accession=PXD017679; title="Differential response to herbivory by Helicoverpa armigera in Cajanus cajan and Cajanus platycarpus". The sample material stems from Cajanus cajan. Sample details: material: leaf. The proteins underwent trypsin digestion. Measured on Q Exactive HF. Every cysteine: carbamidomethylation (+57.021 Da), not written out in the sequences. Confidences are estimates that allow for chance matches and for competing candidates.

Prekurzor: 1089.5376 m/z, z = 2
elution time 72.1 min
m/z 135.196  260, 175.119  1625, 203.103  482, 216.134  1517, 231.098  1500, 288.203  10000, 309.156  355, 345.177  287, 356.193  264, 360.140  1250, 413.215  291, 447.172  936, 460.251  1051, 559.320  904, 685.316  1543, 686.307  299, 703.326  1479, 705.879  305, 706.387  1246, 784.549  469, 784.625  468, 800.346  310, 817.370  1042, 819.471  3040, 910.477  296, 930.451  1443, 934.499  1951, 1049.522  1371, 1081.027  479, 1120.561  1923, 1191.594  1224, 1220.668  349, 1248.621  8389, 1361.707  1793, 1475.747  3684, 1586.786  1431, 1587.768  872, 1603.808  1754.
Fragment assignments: no ion series assigned
Match: unidentified